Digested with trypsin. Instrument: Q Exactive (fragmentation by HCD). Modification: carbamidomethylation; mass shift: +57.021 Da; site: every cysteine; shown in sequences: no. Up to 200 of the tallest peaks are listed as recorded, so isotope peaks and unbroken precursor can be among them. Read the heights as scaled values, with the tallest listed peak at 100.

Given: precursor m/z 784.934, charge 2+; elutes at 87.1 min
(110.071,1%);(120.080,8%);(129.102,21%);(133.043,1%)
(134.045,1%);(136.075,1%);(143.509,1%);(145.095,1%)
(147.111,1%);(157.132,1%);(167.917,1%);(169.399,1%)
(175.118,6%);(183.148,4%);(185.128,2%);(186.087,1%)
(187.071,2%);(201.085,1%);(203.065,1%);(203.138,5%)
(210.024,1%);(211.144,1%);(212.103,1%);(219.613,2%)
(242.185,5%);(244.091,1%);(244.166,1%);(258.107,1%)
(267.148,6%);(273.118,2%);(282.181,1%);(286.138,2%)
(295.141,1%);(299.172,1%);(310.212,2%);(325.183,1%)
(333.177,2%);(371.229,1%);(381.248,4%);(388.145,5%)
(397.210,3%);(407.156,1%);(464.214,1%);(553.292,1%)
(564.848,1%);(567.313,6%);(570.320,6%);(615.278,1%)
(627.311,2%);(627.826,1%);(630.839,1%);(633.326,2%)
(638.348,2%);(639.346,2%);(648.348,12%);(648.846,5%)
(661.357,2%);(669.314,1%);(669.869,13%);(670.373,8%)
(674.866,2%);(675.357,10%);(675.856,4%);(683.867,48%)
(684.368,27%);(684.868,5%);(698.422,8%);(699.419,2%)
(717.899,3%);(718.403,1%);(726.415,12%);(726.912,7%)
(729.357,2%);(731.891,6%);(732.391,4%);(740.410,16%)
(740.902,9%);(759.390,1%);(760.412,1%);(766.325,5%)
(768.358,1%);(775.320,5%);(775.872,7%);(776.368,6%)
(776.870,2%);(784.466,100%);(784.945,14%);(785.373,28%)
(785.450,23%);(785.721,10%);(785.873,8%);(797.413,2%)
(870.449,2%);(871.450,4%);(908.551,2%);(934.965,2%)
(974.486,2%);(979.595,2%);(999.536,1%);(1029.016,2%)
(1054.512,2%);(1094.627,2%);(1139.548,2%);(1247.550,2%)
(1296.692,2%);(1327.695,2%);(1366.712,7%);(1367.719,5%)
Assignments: 203.138 (y2 +IA); 871.450 (y9); 999.536 (y10 +K); 1327.695 (y13 +EQA); 242.185 (b2 +IK); 371.229 (b3 +E); 570.320 (b5 +QA); 698.422 (b6 +K); 908.551 (b8 +PI); 979.595 (b9 +A); 1094.627 (b10 +D); 648.348 (b12++ +SN); 1366.712 (b13 +A); 683.867 (b13++); 740.410 (b14++ +I); 185.128 (y2-H2O); 553.292 (b5-NH3); 674.866 (b13-H2O++); 675.357 (b13-NH3++); 731.891 (b14-NH3++); 183.148 (int. PI-CO); 186.087 (int. NA); 187.071 (int. AD); 203.065 (int. DS); 211.144 (int. PI); 258.107 (int. EQ); 273.118 (int. SNA); 282.181 (int. PIA); 299.172 (int. NAI); 388.145 (int. ADSN); 648.846 (b12++ 13C); 675.856 (b13-NH3++ 13C); 684.368 (b13++ 13C); 684.868 (b13++ 13C2); 699.419 (b6 13C); 732.391 (b14-NH3++ 13C); 1367.719 (b13 13C)
Suggested sequence: IKEQAKPIADSNAIA
Certainty: 99%
Mods: none | Formula: C68H117N19O23 | Termini: one end was not made by the enzyme | Order not fixed by the main ion series: I1-K2, Q4-A5, P7-I8, S11-N12